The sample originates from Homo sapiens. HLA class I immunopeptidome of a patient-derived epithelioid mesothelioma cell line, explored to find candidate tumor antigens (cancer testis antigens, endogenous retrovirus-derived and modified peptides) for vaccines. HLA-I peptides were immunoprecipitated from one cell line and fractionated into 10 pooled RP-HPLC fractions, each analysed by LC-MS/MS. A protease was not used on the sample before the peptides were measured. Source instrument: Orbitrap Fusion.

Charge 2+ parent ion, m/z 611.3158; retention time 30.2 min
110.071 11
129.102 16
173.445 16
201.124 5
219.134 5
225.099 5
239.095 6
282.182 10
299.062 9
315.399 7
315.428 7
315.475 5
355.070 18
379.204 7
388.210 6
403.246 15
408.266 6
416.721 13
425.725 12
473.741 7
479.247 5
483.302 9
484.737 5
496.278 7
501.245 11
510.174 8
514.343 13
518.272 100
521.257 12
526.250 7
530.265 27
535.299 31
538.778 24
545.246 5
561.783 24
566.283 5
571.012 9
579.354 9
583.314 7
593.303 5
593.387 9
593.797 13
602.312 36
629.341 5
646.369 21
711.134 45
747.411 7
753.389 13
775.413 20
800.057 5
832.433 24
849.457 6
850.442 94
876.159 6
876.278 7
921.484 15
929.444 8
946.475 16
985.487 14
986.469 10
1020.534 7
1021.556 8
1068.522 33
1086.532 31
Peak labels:
m/z 518.272: b4
m/z 602.312: p-H2O++
m/z 1086.532: b10-H2O
m/z 832.433: b7
m/z 646.369: b5
m/z 775.413: b6
m/z 946.475: b8
m/z 403.246: b3
m/z 985.487: b9-H2O
m/z 416.721: b7++
m/z 501.245: b4-NH3
m/z 986.469: b9-NH3
m/z 929.444: b8-NH3
m/z 379.204: b6-H2O++
m/z 473.741: b8++
m/z 747.411: a6
m/z 388.210: b6++
m/z 201.124: y2-H2O
m/z 629.341: b5-NH3
m/z 219.134: y2
Best candidate: RVFDKEGNGTV, probability 99%
Modified residues: none
Formula: C52H84N16O18
Calculated monoisotopic mass: 1220.6149 Da
Mass error: +1.7 ppm
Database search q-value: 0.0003
Precursor neutral mass: 1220.617 Da
Residues whose order the peaks leave open: R1-F3, T10-V11